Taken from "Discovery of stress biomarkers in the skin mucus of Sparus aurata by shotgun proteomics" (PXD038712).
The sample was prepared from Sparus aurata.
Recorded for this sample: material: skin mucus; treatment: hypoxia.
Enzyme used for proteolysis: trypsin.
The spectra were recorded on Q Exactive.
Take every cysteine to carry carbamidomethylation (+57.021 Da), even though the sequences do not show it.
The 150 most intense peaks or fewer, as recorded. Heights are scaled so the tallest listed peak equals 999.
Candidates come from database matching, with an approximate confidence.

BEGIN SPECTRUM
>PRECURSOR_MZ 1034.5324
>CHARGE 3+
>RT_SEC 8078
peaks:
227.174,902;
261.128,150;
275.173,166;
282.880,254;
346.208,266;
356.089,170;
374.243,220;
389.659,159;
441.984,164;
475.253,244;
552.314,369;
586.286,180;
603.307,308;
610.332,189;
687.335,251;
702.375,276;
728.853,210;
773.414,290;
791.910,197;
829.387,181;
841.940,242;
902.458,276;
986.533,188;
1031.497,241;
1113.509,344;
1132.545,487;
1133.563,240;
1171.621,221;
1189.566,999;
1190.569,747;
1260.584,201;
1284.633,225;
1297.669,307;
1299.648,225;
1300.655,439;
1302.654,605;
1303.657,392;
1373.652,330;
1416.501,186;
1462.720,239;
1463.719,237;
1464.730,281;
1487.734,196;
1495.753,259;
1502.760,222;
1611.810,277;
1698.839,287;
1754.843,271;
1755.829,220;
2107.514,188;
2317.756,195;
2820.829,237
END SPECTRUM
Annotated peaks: 275.173 (y2) | 346.208 (y3) | 475.253 (y4) | 603.307 (y5) | 702.375 (y6) | 773.414 (y7) | 902.458 (y8) | 1031.497 (y9) | 1132.545 (y10) | 1189.566 (y11) | 1302.654 (y12) | 1502.760 (y14) | 227.174 (b2) | 374.243 (b3) | 1373.652 (b12) | 687.335 (b12^2) | 586.286 (y5-17) | 1284.633 (y12-18) | 791.910 (b14-17^2) | 841.940 (b15-18^2) | 1190.569 (y11 13C) | 1303.657 (y12 13C)
Proposed peptides:
- IIFPTADDKDQELITVIGTEEAVQEAQK - 0.99
Molecular formula: C136H221N33O49
Precursor error: -2.0 ppm
Share of listed intensity explained: 53%
Cleavages seen: 15 of 27
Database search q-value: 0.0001
Neutral mass: 3100.575 Da